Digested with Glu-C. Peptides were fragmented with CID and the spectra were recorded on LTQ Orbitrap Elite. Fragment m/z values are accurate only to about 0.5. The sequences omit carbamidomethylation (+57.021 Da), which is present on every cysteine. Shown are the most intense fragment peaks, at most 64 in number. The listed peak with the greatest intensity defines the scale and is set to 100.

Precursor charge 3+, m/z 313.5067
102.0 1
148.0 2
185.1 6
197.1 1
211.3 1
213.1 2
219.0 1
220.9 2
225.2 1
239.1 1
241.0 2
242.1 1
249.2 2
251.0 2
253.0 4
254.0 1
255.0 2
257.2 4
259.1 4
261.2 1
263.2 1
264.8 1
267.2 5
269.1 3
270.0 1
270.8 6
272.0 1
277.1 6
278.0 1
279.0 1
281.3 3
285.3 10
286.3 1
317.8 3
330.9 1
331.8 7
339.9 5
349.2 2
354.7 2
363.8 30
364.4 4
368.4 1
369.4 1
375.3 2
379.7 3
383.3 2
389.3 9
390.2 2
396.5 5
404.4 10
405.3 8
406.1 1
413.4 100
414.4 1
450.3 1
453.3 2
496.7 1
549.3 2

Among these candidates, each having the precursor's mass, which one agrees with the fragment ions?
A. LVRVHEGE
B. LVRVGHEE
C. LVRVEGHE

B.

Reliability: 99%
Assigned peaks: 148.0 y1; 277.1 y2; 363.8 y6++; 413.4 y7++; 331.8 b6++; 404.4 y7-H2O++